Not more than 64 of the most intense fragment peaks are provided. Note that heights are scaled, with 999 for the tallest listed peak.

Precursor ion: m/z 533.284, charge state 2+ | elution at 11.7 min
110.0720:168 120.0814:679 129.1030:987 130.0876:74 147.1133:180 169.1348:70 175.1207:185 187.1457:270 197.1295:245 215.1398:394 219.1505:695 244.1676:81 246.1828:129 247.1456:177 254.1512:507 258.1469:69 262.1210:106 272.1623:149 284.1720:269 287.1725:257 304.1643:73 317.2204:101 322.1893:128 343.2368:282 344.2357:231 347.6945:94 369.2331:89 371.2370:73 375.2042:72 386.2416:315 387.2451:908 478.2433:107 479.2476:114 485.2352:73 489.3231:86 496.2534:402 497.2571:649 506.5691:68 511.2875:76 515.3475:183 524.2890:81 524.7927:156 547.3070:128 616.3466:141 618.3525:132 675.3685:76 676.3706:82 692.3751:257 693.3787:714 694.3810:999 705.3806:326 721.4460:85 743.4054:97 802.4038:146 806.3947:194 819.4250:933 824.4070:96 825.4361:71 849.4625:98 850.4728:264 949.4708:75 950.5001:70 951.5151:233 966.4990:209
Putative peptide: VFNSATEAVK
Reliability: 0.99
Mods: none
Theoretical neutral mass: 1064.5502 Da
Share of listed intensity explained: 32%
Bonds covered: 8 of 9
Neutral mass: 1064.553 Da
Stretches of unproven order: T6-E7
Annotation:
- y1-H2O, 129.1030
- y8, 819.4250
- a2, 219.1505
- F immonium, 120.0814
- y7, 705.3806
- y9, 966.4990
- y1, 147.1133
- b2, 247.1456
- y8-NH3, 802.4038
- y6, 618.3525
- y2, 246.1828
- y5, 547.3070
- y3, 317.2204
- y9-NH3, 949.4708
- y1-NH3, 130.0876

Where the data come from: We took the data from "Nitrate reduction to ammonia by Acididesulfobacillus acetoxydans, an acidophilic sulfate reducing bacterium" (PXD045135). The sample derives from Acididesulfobacillus acetoxydans. Protein cleavage by trypsin. MS instrument: Orbitrap Exploris 480 | fragmentation: HCD.